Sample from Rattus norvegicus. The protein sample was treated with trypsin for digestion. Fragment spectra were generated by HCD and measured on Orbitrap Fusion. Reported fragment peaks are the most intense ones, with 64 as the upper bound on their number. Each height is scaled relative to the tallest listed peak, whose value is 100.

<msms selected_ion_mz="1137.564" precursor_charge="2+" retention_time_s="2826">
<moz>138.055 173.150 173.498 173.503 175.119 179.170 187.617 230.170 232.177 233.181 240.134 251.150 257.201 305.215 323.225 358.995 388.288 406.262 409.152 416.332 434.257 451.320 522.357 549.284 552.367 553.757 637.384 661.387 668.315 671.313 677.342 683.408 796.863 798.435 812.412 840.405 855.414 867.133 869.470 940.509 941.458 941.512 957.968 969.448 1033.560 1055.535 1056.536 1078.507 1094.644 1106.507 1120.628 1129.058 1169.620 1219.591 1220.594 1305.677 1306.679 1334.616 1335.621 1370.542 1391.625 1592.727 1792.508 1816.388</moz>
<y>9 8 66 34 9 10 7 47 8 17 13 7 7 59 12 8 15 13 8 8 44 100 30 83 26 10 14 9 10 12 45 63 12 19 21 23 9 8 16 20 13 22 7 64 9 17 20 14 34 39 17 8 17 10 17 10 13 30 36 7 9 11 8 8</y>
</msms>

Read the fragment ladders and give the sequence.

The neutral mass of the precursor (m/z 1137.564, 2+) is 2273.113 Da.

y series, read from the C-terminus, beginning at water plus a proton (19.018):
y1 451.320: +432.302 = K(+304.21)
y2 552.367: +101.047 = T
y3 683.408: +131.041 = M
y4 798.435: +115.027 = D
y5 869.470: +71.035 = A
y6 940.509: +71.039 = A
y7 1055.535: +115.026 = D
y9 1305.677: +250.142 = a gap (could be H + L/I, in either order)
Taking the last y ion from MH+ leaves 968.44 = an unresolved gap

Series: b; read from: N-terminus; start: a proton (1.007):
b1 434.257: +433.250 = E with the terminal +304.21
b2 549.284: +115.027 = D
b3 677.342: +128.058 = Q
b4 840.405: +163.063 = Y
b5 969.448: +129.043 = E
b6 1106.507: +137.059 = H
b7 1219.591: +113.084 = L/I
b8 1334.616: +115.025 = D

[TMTpro]-EDQYEHLDAADMTK[TMTpro] is the matched peptide, and its calculated mass is 2273.113 Da. These steps cannot tell L from I.

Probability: 99%
Identified fragments: 251.150 = internal HL, 305.215 = intact tag, 406.262 = a1, 434.257 = b1, 451.320 = y1, 549.284 = b2, 552.367 = y2, 677.342 = b3, 683.408 = y3, 798.435 = y4, 812.412 = a4, 840.405 = b4, 869.470 = y5, 940.509 = y6, 941.458 = a5, 941.512 = y6 M+1, 969.448 = b5, 1055.535 = y7, 1056.536 = y7 M+1, 1078.507 = a6, 1106.507 = b6, 1129.058 = precursor-NH3(2+), 1219.591 = b7, 1305.677 = y9, 1306.679 = y9 M+1, 1334.616 = b8, 1335.621 = b8 M+1